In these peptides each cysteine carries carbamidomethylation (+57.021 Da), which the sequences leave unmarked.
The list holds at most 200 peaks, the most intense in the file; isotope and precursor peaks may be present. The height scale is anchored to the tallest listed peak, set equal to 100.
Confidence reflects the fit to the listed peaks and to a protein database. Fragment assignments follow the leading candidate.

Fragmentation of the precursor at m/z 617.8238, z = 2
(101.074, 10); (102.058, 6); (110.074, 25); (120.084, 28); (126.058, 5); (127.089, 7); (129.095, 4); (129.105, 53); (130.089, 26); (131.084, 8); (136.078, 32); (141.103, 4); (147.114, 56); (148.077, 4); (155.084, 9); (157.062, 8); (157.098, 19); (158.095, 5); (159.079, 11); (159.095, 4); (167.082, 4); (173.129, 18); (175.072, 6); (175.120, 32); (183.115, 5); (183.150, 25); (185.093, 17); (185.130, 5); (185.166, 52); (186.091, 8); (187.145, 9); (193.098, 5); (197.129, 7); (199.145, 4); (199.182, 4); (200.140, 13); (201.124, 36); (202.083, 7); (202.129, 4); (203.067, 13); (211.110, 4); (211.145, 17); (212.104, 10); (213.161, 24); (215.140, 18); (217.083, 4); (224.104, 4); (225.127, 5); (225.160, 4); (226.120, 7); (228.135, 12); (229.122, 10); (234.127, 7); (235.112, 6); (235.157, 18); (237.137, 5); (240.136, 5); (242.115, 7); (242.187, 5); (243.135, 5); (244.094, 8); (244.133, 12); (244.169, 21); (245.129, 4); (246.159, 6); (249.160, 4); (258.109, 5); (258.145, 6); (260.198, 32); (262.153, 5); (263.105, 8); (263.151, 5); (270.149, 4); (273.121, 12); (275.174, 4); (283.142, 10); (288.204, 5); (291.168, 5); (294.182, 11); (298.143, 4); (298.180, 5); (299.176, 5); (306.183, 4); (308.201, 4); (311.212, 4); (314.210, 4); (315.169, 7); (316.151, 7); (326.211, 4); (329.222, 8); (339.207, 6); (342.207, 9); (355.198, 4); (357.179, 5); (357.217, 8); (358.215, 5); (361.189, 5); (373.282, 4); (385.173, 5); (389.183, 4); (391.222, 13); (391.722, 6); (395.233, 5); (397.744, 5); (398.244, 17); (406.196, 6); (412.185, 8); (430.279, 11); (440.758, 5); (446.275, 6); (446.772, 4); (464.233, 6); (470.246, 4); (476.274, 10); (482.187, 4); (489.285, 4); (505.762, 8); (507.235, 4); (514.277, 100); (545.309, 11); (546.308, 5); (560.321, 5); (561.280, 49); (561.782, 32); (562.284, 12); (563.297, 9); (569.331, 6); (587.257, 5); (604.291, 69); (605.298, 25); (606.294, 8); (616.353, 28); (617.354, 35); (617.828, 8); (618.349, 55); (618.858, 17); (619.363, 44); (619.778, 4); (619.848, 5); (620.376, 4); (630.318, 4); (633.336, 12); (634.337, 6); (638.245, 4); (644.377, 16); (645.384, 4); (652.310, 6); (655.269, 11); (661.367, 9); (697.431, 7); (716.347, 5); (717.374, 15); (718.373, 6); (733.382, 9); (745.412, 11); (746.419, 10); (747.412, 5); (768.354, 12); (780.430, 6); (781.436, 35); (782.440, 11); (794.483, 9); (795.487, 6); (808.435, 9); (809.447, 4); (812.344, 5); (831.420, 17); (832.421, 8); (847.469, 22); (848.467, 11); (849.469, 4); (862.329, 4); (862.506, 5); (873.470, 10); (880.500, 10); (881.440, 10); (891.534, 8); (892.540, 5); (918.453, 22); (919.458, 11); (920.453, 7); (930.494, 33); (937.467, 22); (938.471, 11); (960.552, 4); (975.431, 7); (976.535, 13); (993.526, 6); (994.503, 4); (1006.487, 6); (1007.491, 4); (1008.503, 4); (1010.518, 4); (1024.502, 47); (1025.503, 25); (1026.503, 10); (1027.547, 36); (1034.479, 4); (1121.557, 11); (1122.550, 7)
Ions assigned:
y1+: 147.114
y2+: 260.198
y4+: 476.274
y6+: 733.382
y8+: 937.467
y9+: 1024.502
y10+: 1121.557
y10++: 561.280
b2+: 211.145
b3+: 298.180
b4+: 355.198
y1-NH3+: 130.089
y2-H2O+: 242.187
y6-NH3+: 716.347
y9-H2O+: 1006.487
a2+: 183.150
Imm-F: 120.084
y10++ isotope: 561.782
y10++ 2nd isotope: 562.284
y8+ isotope: 938.471
y9-H2O+ isotope: 1007.491
y9-H2O+ 2nd isotope: 1008.503
y9+ isotope: 1025.503
y9+ 2nd isotope: 1026.503
y10+ isotope: 1122.550
Rank 1: LPSGFQESELK
Probability: 0.99
Molecular formula: C55H87N13O19
Calculated monoisotopic mass: 1233.6241 Da
Error: +7.2 ppm
Explained intensity: 20%
Backbone bonds with an ion: 8 of 10
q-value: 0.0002
Organism: Candida albicans
Precursor neutral mass: 1233.633 Da
Likely co-fragmented peptide: SDLSNLPNMSR [z=2] - y1+ 175.120, b2+ 203.067, y2+ 262.153, b3+ 316.151, y4+ 507.235, y5+ 604.291, y6+ 717.374, y7+ 831.420, y8+ 918.453

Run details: Taxon: Candida albicans. Sample details: material: isolated mitochondria; extract: FASP trypsin digest. The peptides come from proteins digested with trypsin. The instrument was LTQ Orbitrap Elite, and the fragmentation method was HCD.